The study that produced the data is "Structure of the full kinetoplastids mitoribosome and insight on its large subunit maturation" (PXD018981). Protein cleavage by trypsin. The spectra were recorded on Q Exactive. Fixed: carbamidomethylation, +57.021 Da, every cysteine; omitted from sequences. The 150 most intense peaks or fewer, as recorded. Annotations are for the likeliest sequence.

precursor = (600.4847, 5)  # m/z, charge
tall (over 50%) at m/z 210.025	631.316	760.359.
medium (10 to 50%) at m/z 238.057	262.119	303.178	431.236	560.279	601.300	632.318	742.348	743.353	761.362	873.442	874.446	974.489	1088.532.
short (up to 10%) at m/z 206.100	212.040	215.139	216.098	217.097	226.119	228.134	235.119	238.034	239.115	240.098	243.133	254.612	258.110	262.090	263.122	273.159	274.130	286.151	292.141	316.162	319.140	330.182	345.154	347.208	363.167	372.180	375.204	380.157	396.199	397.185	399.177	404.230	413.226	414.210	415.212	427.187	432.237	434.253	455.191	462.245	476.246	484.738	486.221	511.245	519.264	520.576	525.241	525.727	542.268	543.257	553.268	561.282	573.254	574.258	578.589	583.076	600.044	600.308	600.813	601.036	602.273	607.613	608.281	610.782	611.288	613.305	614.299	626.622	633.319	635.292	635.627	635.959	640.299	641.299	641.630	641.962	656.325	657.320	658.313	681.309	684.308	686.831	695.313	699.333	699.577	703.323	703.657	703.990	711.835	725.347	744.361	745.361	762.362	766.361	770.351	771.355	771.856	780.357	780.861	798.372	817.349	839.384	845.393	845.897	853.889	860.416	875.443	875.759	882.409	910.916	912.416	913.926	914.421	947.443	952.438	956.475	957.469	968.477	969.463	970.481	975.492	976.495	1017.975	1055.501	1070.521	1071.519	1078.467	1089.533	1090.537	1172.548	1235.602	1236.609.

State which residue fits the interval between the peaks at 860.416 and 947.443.
They sit 87.027 apart, and that matches serine (S) (residue mass 87.032).

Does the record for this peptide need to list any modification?
Nope.

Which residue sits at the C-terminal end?
R = arginine.

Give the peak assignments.
303.178 y(2) | 431.236 y(3) | 560.279 y(4) | 631.316 y(5) | 316.162 y(5)++ | 760.359 y(6) | 873.442 y(7) | 974.489 y(8) | 1088.532 y(9) | 1235.602 y(10) | 686.831 y(11)++ | 845.393 y(14)++ | 913.926 y(15)++ | 262.119 b(3) | 375.204 b(4) | 860.416 b(9) | 947.443 b(10) | 882.409 b(17)++ | 286.151 y(2)-NH3 | 413.226 y(3)-H2O | 542.268 y(4)-H2O | 543.257 y(4)-NH3 | 613.305 y(5)-H2O | 742.348 y(6)-H2O | 956.475 y(8)-H2O | 1070.521 y(9)-H2O | 1017.975 y(17)-NH3++ | 414.210 b(5)-H2O | 347.208 a(4) | 215.139 internal TL | 216.098 internal NT | 226.119 internal PQ | 228.134 internal GLG | 235.119 internal PH | 239.115 internal TH | 240.098 internal EQ-H2O | 243.133 internal LE | 258.110 internal EQ | 292.141 internal GPH | 345.154 internal FNT-H2O | 363.167 internal FNT | 399.177 internal HFN | 455.191 internal HDTT | 263.122 b(3) M+1 | 415.212 b(5)-H2O M+1 | 432.237 y(3) M+1 | 561.282 y(4) M+1 | 632.318 y(5) M+1 | 633.319 y(5) M+2 | 761.362 y(6) M+1 | 762.362 y(6) M+2 | 845.897 y(14)++ M+1 | 874.446 y(7) M+1 | 875.443 y(7) M+2 | 914.421 y(15)++ M+1 | 975.492 y(8) M+1 | 976.495 y(8) M+2 | 1071.519 y(9)-H2O M+1 | 1089.533 y(9) M+1 | 1090.537 y(9) M+2 | 1236.609 y(10) M+1

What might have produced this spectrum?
{"GFGLGPHGHSPQHDTTHFNTLEAEQQR": "99%"}